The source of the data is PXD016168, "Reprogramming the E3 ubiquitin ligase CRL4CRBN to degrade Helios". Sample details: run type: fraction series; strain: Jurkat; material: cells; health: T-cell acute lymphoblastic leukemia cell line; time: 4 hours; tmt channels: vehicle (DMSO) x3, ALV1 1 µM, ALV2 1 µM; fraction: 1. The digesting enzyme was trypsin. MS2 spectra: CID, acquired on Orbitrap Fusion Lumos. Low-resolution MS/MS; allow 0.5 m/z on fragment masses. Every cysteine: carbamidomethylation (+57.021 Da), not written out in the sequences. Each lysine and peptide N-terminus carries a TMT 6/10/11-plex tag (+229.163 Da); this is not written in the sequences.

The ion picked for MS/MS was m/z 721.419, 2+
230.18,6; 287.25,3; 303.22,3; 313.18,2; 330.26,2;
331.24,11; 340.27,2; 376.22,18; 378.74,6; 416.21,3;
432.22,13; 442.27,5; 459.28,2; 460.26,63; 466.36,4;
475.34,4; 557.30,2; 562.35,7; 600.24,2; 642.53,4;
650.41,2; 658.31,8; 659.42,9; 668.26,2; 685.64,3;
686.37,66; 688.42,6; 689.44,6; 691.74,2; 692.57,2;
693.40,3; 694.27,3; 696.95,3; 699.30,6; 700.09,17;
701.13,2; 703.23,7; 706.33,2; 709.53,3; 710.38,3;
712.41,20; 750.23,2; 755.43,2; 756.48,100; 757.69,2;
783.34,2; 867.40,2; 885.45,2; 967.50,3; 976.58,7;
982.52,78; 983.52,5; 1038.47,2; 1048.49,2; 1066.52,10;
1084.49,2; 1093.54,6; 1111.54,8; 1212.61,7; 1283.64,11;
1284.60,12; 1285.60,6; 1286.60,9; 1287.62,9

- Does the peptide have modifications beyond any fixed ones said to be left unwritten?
  None.

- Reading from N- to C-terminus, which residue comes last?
  K = lysine.

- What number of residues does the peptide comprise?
  It contains 9 residues.

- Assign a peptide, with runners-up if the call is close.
  - TEPEPPSVK, 99%

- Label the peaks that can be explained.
  * 303.22 = a1
* 331.24 = b1
* 376.22 = y1
* 378.74 = y5(2+)
* 432.22 = a2
* 442.27 = b2-H2O
* 460.26 = b2
* 475.34 = y2
* 557.30 = b3
* 562.35 = y3
* 658.31 = a4
* 659.42 = y4
* 686.37 = b4
* 712.41 = precursor-H2O(2+)
* 756.48 = y5
* 783.34 = b5
* 885.45 = y6
* 967.50 = b7
* 982.52 = y7
* 983.52 = y7 13C
* 1048.49 = b8-H2O
* 1066.52 = b8
* 1093.54 = y8-H2O
* 1111.54 = y8

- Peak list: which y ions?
  y1, y2, y3, y4, y5, y6, y7 and y8.

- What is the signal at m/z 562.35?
  Peak m/z 562.35 -> y3: the last 3 residues (SVK), charge 1+.

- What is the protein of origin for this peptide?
  DNA polymerase delta subunit 3 (POLD3, Q15054), residues 365 to 373.

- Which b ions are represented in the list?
  b1, b2, b3, b4, b5, b7 and b8.